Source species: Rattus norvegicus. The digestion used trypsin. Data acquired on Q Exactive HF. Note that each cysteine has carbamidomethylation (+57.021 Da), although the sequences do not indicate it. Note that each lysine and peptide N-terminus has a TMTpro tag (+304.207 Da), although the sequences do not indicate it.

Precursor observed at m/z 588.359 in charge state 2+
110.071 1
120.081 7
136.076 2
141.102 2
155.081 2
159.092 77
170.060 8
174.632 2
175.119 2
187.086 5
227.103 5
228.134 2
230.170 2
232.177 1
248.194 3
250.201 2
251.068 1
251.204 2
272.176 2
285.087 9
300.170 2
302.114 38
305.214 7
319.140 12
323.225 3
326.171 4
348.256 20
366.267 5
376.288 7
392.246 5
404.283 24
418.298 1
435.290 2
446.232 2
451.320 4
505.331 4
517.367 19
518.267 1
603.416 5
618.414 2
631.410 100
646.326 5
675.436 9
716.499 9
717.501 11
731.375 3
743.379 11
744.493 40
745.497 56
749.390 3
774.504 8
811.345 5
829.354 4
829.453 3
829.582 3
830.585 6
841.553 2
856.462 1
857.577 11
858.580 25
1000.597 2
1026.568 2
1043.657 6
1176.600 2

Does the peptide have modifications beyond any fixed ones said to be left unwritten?
No modification to report.

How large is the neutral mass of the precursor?
1174.703 Da, obtained as 2 × (m/z − 1.00728).

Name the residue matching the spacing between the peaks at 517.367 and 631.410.
Subtraction gives 114.043, which matches the residue mass of asparagine (N) (114.043).

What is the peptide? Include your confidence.
VLNLLWN, probable

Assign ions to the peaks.
- Imm-W, 159.092
- int. LN, 228.134
- int. LW-CO, 272.176
- int. LW, 300.170
- y2-NH3, 302.114
- tag ion, 305.214
- y2, 319.140
- a1, 376.288
- b1, 404.283
- b2, 517.367
- a3, 603.416
- b3, 631.410
- a4, 716.499
- b4, 744.493
- a5, 829.582
- b5, 857.577
- b6, 1043.657

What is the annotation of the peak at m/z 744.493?
Identity of m/z 744.493: b4 - the first 4 residues (VLNL), charge 1+.

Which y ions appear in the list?
y2.

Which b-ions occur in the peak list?
b1, b2, b3, b4, b5 and b6.